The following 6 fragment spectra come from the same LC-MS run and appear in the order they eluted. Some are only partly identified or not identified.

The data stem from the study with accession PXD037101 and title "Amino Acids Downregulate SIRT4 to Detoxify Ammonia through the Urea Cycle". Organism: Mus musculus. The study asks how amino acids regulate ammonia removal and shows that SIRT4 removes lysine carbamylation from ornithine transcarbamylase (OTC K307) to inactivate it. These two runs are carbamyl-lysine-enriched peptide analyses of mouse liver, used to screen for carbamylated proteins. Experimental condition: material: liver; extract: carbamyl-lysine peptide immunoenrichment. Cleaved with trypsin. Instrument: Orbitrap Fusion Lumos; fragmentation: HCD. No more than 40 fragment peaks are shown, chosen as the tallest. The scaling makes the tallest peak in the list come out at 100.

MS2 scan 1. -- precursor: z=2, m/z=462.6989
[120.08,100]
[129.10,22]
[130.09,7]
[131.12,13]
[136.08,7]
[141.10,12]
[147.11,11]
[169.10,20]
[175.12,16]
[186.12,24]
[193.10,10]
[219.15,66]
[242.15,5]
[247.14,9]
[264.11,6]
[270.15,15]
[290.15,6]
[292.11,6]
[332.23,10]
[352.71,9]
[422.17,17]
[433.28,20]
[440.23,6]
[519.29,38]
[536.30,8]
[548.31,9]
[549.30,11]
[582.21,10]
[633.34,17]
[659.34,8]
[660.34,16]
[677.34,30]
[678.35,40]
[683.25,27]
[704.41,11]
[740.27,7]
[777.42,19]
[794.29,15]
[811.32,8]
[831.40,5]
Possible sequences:
#1 LQTC(+57.02)C(+57.02)DK (90%)
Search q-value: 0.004 | Order not fixed by the main ion series: C5-D6
Interpreted peaks: 129.10 = y_1-H2O | 130.09 = y_1-NH3 | 147.11 = y_1 | 242.15 = b_2 | 422.17 = y_3 | 582.21 = y_4 | 683.25 = y_5 | 794.29 = y_6-NH3 | 811.32 = y_6

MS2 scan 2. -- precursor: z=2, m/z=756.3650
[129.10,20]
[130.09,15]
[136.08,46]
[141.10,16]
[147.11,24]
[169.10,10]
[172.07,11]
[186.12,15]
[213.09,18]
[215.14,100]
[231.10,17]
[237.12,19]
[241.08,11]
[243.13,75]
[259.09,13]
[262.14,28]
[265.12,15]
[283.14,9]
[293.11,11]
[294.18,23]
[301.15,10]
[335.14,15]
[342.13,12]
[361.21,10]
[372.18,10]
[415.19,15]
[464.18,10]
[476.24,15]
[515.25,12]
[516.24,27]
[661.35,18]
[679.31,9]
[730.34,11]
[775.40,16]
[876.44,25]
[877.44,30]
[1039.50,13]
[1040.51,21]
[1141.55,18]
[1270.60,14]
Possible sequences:
#1 LEETYTNK(+57.02)DVDK (75%)
Interpreted peaks: 129.10 = y_1-H2O | 130.09 = y_1-NH3 | 136.08 = immonium Y | 147.11 = y_1 | 213.09 = int(ET-H2O) | 215.14 = a_2 | 231.10 = int(ET) | 241.08 = int(EE-H2O) | 243.13 = b_2 | 259.09 = int(EE) | 262.14 = y_2 | 301.15 = int(K(+57.02)D) | 361.21 = y_3 | 372.18 = b_3 | 415.19 = int(NK(+57.02)D) | 476.24 = y_4 | 516.24 = int(TNK(+57.02)D) | 661.35 = y_5 | 775.40 = y_6 | 876.44 = y_7 | 1039.50 = y_8

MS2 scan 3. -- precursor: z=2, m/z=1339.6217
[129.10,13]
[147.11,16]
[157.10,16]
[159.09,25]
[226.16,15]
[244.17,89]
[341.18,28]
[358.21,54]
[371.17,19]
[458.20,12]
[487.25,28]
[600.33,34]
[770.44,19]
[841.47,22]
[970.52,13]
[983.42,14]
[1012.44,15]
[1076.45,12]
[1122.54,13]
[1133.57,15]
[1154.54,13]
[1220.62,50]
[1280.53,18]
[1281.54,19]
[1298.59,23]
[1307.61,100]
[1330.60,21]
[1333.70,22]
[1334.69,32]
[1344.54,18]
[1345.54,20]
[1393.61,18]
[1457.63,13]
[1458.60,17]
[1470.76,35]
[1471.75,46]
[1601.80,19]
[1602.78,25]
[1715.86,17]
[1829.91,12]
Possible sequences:
#1 SPWSM(+15.99)DENLMHISYEAGILENPK via the M+1 peak (98%)
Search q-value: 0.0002 | Order not fixed by the main ion series: S1-W3, M5-L9, G17-I18
Interpreted peaks: 129.10 = y_1-H2O | 147.11 = y_1 | 157.10 = a_2 | 159.09 = immonium W | 226.16 = y_2-H2O | 244.17 = y_2 | 341.18 = y_3-NH3 | 358.21 = y_3 | 371.17 = b_3 | 458.20 = b_4 | 487.25 = y_4 | 600.33 = y_5 | 770.44 = y_7 | 841.47 = y_8 | 970.52 = y_9 | 1012.44 = b_9-CH4SO | 1076.45 = b_9 | 1133.57 = y_10 | 1220.62 = y_11 | 1280.53 = b_11-CH4SO | 1281.54 = b_11-CH4SO 13C | 1330.60 = parent-NH3^2+ | 1333.70 = y_12 | 1344.54 = b_11 | 1345.54 = b_11 13C | 1393.61 = b_12-CH4SO | 1457.63 = b_12 | 1470.76 = y_13 | 1471.75 = y_13 13C | 1601.80 = y_14

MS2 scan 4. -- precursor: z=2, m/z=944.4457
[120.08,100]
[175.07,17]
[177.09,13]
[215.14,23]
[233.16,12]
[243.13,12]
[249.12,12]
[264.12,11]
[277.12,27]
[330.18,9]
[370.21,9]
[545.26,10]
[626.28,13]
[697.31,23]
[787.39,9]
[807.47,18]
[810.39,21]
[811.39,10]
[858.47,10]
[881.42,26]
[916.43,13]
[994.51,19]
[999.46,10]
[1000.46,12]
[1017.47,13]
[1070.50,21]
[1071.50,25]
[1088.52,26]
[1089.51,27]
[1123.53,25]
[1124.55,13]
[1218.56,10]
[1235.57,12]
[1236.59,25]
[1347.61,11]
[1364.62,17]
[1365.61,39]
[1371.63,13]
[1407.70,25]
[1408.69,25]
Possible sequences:
#1 ELTEEK(+57.02)ETAFEFLSSA (70%)
Interpreted peaks: 120.08 = immonium F | 175.07 = int(SS) | 177.09 = y_2 | 215.14 = a_2 | 243.13 = b_2 | 249.12 = int(FE-CO) | 264.12 = y_3 | 277.12 = int(FE) | 545.26 = int(TEEK(+57.02)) | 787.39 = b_6 | 916.43 = b_7 | 999.46 = b_8-H2O | 1000.46 = b_8-NH3 | 1017.47 = b_8 | 1070.50 = b_9-H2O | 1071.50 = b_9-NH3 | 1088.52 = b_9 | 1089.51 = b_9 13C | 1218.56 = b_10-NH3 | 1235.57 = b_10 | 1347.61 = b_11-NH3 | 1364.62 = b_11

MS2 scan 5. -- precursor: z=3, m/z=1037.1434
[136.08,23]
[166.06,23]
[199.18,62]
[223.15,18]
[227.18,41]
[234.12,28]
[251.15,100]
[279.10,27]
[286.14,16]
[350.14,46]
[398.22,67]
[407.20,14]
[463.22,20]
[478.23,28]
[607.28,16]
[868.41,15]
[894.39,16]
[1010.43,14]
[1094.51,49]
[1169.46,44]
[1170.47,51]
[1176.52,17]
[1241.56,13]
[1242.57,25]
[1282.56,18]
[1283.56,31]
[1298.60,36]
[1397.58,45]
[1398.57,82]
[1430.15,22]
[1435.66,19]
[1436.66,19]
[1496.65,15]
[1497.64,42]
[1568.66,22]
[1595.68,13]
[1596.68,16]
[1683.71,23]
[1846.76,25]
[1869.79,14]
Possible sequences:
#1 LHFVEMGSGPALC(+57.02)LC(+57.02)HGFPESWFSWR via the M+2 peak (90%)
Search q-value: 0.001 | Order not fixed by the main ion series: L1-H2, V4-L14, G17-F18, P19-E20, S21-R26
Interpreted peaks: 223.15 = a_2 | 251.15 = b_2 | 398.22 = b_3 | 868.41 = y_6 | 1094.51 = y_8 | 1298.60 = y_10 | 1435.66 = y_11 | 1436.66 = y_11 13C | 1595.68 = y_12 | 1596.68 = y_12 13C

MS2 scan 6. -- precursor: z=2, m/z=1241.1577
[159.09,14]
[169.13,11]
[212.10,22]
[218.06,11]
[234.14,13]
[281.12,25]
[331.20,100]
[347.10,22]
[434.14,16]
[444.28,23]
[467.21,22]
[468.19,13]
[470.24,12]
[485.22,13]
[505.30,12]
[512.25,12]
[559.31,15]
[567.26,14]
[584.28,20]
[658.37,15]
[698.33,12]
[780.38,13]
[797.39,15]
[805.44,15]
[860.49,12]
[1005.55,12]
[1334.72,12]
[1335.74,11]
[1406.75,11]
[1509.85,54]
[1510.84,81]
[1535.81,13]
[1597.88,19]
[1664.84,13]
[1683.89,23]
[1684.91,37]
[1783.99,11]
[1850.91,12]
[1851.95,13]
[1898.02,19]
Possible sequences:
#1 NPSWVNVSSPPLLN(+0.98)DELLTSLGK (55%)
#2 NPSWVNVSSPPLLNDELLTSLGK via the M+1 peak (35%)
Interpreted peaks for the leading candidate: 159.09 = immonium W | 212.10 = b_2 | 281.12 = b_3-H2O | 467.21 = b_4-H2O | 468.19 = b_4-NH3 | 485.22 = b_4 | 505.30 = y_5 | 567.26 = b_5-NH3 | 584.28 = b_5 | 698.33 = b_6 | 780.38 = b_7-NH3 | 797.39 = b_7 | 1510.84 = y_14 | 1597.88 = y_15 | 1684.91 = y_16 | 1783.99 = y_17 | 1898.02 = y_18